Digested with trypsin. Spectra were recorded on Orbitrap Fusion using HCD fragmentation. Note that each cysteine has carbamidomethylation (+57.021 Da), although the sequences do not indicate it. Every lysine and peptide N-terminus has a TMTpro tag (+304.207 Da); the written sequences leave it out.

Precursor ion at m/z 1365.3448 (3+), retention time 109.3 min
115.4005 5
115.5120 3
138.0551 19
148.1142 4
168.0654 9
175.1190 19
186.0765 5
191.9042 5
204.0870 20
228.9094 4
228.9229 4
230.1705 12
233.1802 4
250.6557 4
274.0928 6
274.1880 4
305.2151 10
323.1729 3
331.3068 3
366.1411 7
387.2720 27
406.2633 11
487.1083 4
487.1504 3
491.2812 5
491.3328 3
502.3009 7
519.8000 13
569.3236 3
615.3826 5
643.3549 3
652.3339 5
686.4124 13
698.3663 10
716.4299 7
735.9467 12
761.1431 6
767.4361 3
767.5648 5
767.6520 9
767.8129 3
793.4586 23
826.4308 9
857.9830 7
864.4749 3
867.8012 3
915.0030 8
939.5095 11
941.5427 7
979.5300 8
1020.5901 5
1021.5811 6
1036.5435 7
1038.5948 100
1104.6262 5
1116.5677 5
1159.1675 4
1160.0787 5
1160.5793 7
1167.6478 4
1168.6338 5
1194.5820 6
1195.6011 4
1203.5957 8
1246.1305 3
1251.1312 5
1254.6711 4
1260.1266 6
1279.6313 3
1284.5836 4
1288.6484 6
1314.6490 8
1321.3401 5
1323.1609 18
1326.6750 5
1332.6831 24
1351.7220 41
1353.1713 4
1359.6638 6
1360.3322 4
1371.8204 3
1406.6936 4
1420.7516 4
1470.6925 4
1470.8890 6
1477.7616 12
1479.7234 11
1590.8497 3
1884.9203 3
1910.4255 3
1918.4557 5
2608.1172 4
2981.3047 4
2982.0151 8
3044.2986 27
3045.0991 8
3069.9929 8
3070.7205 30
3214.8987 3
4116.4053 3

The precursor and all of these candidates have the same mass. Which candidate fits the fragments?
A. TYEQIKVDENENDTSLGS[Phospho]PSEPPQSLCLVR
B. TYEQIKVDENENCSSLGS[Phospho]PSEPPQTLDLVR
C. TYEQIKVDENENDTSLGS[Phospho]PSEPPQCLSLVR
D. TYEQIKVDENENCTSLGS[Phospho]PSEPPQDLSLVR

The answer is B. b and y ions that find a matching peak: 17 for A, 31 for B, 17 for C and 18 for D.

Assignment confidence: 99%
Interpreted peaks: y1 at 175.1190; y2 at 274.1880; y3 at 387.2720; y4 at 502.3009; y5 at 615.3826; y6 at 716.4299; y8 at 941.5427; y9 at 1038.5948; y9++ at 519.8000; y10 at 1167.6478; y11 at 1254.6711; y12 at 1351.7220; b1 at 406.2633; b2 at 569.3236; b3 at 698.3663; b4 at 826.4308; b5 at 939.5095; b6 at 1371.8204; b6++ at 686.4124; b7 at 1470.8890; b7++ at 735.9467; b8++ at 793.4586; b9++ at 857.9830; b10++ at 915.0030; b11++ at 979.5300; b12++ at 1036.5435; b13++ at 1116.5677; b14++ at 1160.0787; b15++ at 1203.5957; b16++ at 1260.1266; b17++ at 1288.6484; y9-H2O at 1020.5901; y9-NH3 at 1021.5811; y13-H3PO4 at 1420.7516; y14-H3PO4 at 1477.7616; y15-H3PO4 at 1590.8497; b15-H2O++ at 1194.5820; b16-H2O++ at 1251.1312; b17-H2O++ at 1279.6313; b18-H3PO4++ at 1323.1609; b21-H3PO4++ at 1479.7234; p-H3PO4+++ at 1332.6831; p-NH3+++ at 1359.6638; PPQ internal at 323.1729; PPQTLD internal at 652.3339; tag ion at 305.2151; b14++ M+1 at 1160.5793